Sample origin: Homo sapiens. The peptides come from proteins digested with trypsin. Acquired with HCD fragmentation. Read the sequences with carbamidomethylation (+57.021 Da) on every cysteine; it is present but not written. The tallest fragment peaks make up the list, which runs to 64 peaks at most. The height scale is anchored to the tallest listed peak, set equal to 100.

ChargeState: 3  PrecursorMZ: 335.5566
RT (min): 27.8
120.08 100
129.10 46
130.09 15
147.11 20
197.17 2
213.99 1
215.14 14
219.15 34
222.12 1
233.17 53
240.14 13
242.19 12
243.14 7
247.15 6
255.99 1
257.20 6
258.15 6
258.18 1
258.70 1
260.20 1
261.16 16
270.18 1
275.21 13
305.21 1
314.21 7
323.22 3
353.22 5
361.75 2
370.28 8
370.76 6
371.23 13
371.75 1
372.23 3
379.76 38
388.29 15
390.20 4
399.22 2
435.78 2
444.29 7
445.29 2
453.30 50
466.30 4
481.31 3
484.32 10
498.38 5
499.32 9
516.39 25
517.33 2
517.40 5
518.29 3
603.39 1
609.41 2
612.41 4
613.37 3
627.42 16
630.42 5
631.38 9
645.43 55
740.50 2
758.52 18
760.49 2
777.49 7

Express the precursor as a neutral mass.
Computed: 1003.648 Da. Method: (m/z − 1.00728) × 3.

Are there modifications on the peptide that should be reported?
No reportable modification.

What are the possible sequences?
VFLEKLKK (prob. 99%)

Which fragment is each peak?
{"120.08": "F immonium", "129.10": "y1-18", "130.09": "y1-17", "147.11": "y1", "215.14": "int. LE-28", "219.15": "a2", "233.17": "int. FL-28", "240.14": "int. EK-18", "242.19": "int. KL", "243.14": "int. LE", "247.15": "b2", "257.20": "y2-18", "258.15": "int. EK", "258.18": "y2-17", "258.70": "y4^2", "261.16": "int. FL", "275.21": "y2", "314.21": "y5-18^2", "323.22": "y5^2", "370.28": "y3-18", "370.76": "y6-18^2", "379.76": "y6^2", "388.29": "y3", "390.20": "int. FLE", "444.29": "y7-18^2", "453.30": "y7^2", "484.32": "int. LEKL", "498.38": "y4-18", "516.39": "y4", "627.42": "y5-18", "645.43": "y5", "740.50": "y6-18", "758.52": "y6"}

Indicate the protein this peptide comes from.
Phosphatidylinositol 5-phosphate 4-kinase type-2 alpha (PIP4K2A, P48426), residues 254 to 261.

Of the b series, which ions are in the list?
b2.